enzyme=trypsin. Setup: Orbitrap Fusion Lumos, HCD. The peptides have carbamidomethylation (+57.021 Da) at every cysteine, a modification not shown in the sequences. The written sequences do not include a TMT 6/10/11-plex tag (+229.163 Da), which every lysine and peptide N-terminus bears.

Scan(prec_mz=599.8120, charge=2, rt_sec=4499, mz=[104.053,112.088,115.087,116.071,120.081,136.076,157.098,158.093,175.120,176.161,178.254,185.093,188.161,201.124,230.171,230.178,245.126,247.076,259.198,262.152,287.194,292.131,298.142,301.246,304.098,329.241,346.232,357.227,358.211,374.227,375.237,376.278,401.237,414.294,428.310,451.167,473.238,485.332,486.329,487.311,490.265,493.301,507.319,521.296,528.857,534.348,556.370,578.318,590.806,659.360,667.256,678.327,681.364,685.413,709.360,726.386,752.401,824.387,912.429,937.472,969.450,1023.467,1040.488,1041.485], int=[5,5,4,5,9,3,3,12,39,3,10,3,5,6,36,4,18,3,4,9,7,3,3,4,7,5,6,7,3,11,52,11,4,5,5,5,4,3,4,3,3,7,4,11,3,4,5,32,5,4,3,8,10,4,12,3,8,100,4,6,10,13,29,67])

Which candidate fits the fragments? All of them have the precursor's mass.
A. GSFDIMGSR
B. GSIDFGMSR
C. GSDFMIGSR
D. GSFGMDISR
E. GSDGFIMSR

It is D, GSFGMDISR. The b and y ion matches total 8 for A, 7 for B, 6 for C, 13 for D and 6 for E.

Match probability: 99%
Peak annotations:
imm(M): 104.053
imm(R-NH3): 112.088
imm(F): 120.081
y1-NH3: 158.093
y1: 175.120
IS internal: 201.124
intact tag: 230.171
y2-NH3: 245.126
MD internal: 247.076
a1: 259.198
y2: 262.152
b1: 287.194
SFG internal: 292.131
GMD internal: 304.098
a2: 346.232
y3-H2O: 357.227
y3-NH3: 358.211
b2: 374.227
y3: 375.237
FGMD internal: 451.167
y4-NH3: 473.238
y4: 490.265
a3: 493.301
b3: 521.296
b4: 578.318
p-H2O^2: 590.806
y6: 678.327
a5: 681.364
b5: 709.360
b6: 824.387
y8: 912.429
b7: 937.472